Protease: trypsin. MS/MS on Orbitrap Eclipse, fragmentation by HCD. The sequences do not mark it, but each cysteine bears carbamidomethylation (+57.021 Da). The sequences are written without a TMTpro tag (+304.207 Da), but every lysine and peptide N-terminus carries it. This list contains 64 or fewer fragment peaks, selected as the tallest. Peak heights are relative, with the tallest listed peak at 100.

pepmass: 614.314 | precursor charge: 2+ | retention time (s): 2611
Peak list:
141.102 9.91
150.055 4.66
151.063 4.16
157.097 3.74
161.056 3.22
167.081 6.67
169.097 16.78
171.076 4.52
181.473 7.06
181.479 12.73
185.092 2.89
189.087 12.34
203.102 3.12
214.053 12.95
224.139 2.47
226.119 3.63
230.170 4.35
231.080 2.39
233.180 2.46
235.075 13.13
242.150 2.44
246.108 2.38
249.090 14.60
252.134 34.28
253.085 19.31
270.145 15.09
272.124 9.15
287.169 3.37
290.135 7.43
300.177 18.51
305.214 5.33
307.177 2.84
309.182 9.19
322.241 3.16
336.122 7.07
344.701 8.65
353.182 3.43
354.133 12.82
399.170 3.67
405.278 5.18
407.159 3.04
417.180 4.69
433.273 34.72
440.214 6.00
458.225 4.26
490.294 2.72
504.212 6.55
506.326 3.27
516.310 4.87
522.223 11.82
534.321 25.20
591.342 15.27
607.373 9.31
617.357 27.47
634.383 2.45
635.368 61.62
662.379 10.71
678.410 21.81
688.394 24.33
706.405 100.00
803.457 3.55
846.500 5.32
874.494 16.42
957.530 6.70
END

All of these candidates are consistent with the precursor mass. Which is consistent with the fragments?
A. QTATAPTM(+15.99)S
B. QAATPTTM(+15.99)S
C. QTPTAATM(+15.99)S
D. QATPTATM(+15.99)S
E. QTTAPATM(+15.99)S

E; QTTAPATM(+15.99)S. b and y ions matched to peaks: 7 for A, 4 for B, 6 for C, 5 for D and 9 for E.

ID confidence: 0.99
Matched peaks: 141.102 -> int AP-CO | 169.097 -> int AP | 185.092 -> int TT-H2O | 189.087 -> y2-CH4SO | 203.102 -> int TT | 231.080 -> int TM(+15.99)-H2O | 235.075 -> y2-H2O | 249.090 -> int TM(+15.99) | 252.134 -> int TAP-H2O | 253.085 -> y2 | 270.145 -> int TAP | 290.135 -> y3-CH4SO | 305.214 -> cleaved tag | 336.122 -> y3-H2O | 354.133 -> y3 | 405.278 -> a1 | 407.159 -> y4-H2O | 417.180 -> int PATM(+15.99) | 433.273 -> b1 | 458.225 -> y5-CH4SO | 504.212 -> y5-H2O | 506.326 -> a2 | 516.310 -> b2-H2O | 522.223 -> y5 | 534.321 -> b2 | 607.373 -> a3 | 617.357 -> b3-H2O | 635.368 -> b3 | 678.410 -> a4 | 688.394 -> b4-H2O | 706.405 -> b4 | 803.457 -> b5 | 846.500 -> a6 | 874.494 -> b6 | 957.530 -> b7-H2O